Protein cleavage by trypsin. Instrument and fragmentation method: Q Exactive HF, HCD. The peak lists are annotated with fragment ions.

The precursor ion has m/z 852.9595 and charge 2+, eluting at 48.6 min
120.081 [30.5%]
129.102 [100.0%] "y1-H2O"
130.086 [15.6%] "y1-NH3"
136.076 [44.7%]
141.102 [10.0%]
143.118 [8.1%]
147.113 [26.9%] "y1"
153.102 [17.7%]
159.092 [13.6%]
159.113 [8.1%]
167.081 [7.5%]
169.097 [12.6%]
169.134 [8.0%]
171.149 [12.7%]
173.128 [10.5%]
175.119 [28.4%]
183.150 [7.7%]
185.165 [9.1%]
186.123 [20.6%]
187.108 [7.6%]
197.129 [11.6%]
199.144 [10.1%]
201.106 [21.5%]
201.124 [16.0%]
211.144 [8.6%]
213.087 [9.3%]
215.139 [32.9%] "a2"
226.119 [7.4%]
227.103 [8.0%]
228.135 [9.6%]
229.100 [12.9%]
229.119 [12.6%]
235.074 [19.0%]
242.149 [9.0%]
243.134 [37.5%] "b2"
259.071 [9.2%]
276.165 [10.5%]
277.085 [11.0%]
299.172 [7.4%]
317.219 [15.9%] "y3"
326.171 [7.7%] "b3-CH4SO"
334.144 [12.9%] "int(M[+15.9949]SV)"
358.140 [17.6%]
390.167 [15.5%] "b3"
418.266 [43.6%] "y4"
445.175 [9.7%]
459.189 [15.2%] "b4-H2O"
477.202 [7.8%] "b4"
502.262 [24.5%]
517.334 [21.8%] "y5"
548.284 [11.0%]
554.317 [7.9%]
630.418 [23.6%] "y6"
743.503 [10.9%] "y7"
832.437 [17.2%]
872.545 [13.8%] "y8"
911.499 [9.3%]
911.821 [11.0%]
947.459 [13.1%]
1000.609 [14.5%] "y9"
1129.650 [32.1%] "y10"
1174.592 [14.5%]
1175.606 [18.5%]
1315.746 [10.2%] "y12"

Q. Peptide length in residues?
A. It has 15 residues.

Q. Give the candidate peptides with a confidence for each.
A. IEM[+15.9949]SVEQEILVTGIK
Est. probability: 99%

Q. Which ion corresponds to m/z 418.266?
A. The signal at m/z 418.266 corresponds to y4, namely the last 4 residues (TGIK), charge 1+.

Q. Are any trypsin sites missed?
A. Missed sites: 0.

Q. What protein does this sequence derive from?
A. ATP synthase F(1) complex catalytic subunit beta, mitochondrial (Atp5f1b, P56480), residues 174 to 188.

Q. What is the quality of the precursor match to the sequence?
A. A theoretical m/z of 852.9580 puts the error at +1.7 ppm.